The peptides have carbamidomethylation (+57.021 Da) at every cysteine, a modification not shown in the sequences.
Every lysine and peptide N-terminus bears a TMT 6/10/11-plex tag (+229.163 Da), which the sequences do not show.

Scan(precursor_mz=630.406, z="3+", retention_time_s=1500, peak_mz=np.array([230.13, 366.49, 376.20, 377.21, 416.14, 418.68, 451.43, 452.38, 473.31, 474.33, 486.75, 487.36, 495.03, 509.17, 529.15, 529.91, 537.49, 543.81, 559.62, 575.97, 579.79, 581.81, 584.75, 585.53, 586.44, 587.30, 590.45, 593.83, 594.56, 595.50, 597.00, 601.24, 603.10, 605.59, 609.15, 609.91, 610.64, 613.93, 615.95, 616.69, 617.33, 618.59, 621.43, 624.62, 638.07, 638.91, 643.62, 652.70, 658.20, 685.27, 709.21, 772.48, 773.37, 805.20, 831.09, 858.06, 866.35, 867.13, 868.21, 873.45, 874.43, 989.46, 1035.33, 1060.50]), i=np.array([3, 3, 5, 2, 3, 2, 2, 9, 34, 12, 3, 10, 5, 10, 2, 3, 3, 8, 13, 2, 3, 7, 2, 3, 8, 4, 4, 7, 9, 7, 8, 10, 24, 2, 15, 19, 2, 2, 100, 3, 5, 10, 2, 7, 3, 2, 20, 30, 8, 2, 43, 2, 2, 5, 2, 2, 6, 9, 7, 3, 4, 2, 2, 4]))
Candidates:
1. GKGTTITSVLPK (99%)
Modifications: only the fixed ones
Chemical formula: C77[13C]12H156N17[15N]3O23
Bond coverage: 7 of 11
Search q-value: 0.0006
Species: Mus musculus
Order taken from the database: G1-T5
Annotation: y1 at 376.20, y2 at 473.31, y3 at 586.44, y5 at 772.48, y6 at 873.45, b5^2 at 452.38, b6^2 at 509.17, b7^2 at 559.62, b8^2 at 603.10, b9^2 at 652.70, b10^2 at 709.21, b9-18^2 at 643.62, y1 M+1 at 377.21, y2 M+1 at 474.33, y3 M+1 at 587.30

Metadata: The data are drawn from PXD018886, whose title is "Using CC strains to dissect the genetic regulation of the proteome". Sample origin: Mus musculus. Recorded for this sample: material: liver; strain: Collaborative Cross inbred strains (mixed); mixed: 10 Collaborative Cross mice of both sexes plus pooled reference channel. The peptides result from digestion with trypsin. Recorded with CID fragmentation (instrument: Orbitrap Fusion Lumos). Expect fragment mass errors of up to 0.5 m/z.